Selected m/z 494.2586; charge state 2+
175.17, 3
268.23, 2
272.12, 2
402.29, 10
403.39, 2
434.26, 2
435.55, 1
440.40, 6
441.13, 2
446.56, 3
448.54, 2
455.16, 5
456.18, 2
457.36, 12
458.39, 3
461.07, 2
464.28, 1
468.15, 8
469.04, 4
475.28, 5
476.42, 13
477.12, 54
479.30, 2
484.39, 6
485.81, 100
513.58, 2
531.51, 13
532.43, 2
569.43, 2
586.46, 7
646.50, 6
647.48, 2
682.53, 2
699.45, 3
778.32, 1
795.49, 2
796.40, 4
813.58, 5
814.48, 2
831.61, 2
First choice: [Carbamidomethyl]-QRDELNR
Est. probability: 0.60
Runners-up: QRD[Carbamidomethyl]ELNR (0.05); something unlisted (0.35)
Observed mass: 986.503 Da
Fragment annotation (first sequence):
175.17, 3 = y1
268.23, 2 = unknown
272.12, 2 = unknown
402.29, 10 = y3
403.39, 2 = y3+i
434.26, 2 = unknown
435.55, 1 = unknown
440.40, 6 = b3-NH3
441.13, 2 = unknown
446.56, 3 = unknown
448.54, 2 = unknown
455.16, 5 = unknown
456.18, 2 = unknown
457.36, 12 = b3
458.39, 3 = b3+i
461.07, 2 = unknown
464.28, 1 = unknown
468.15, 8 = unknown
469.04, 4 = unknown
475.28, 5 = unknown
476.42, 13 = unknown
477.12, 54 = unknown
479.30, 2 = unknown
484.39, 6 = unknown
485.81, 100 = unknown
513.58, 2 = unknown
531.51, 13 = y4
532.43, 2 = y4+i
569.43, 2 = unknown
586.46, 7 = b4
646.50, 6 = y5
647.48, 2 = y5+i
682.53, 2 = b5-NH3
699.45, 3 = b5
778.32, 1 = unknown
795.49, 2 = b6-H2O
796.40, 4 = unknown
813.58, 5 = b6
814.48, 2 = b6+i
831.61, 2 = unknown

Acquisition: The sample was taken from Mus musculus. Recorded for this sample: run type: fraction series; material: bone marrow-derived macrophage conditioned medium; medium: serum-free medium; time: 24 hours culture; extract: SDS-PAGE gel slices, in-gel trypsin digest. enzyme=trypsin. Analysis was carried out on LTQ Orbitrap. Low-resolution MS/MS; allow 0.5 m/z on fragment masses.